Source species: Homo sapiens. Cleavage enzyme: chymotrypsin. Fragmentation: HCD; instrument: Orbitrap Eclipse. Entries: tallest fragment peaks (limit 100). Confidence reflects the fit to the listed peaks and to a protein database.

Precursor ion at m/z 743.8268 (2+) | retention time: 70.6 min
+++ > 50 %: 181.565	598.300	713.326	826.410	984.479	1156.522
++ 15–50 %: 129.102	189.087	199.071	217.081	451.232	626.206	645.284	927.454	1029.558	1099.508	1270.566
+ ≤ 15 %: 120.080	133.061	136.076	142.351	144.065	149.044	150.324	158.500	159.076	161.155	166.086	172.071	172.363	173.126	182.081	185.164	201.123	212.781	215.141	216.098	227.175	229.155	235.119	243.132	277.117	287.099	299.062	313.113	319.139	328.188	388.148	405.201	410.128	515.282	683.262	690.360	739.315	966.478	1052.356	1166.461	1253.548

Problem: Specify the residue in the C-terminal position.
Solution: That is phenylalanine (F).

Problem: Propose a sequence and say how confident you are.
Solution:
  DTNGDGTIDFREF, probability 0.99

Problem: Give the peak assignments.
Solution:
m/z 166.086: y1+
m/z 451.232: y3+
m/z 598.300: y4+
m/z 713.326: y5+
m/z 826.410: y6+
m/z 927.454: y7+
m/z 984.479: y8+
m/z 1099.508: y9+
m/z 1156.522: y10+
m/z 1270.566: y11+
m/z 217.081: b2+
m/z 388.148: b4+
m/z 277.117: y2-H2O+
m/z 405.201: y6-NH3++
m/z 966.478: y8-H2O+
m/z 1253.548: y11-NH3+
m/z 199.071: b2-H2O+
m/z 313.113: b3-H2O+
m/z 189.087: a2+
m/z 159.076: internal-GT
m/z 172.071: internal-NG
m/z 215.141: internal-TI
m/z 216.098: internal-TN
m/z 287.099: internal-NGD
m/z 120.080: Imm-F

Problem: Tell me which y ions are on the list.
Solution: y1, y3, y4, y5, y6, y7, y8, y9, y10 and y11.

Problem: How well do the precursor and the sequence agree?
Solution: Calculated m/z: 743.8259; error: +1.2 ppm.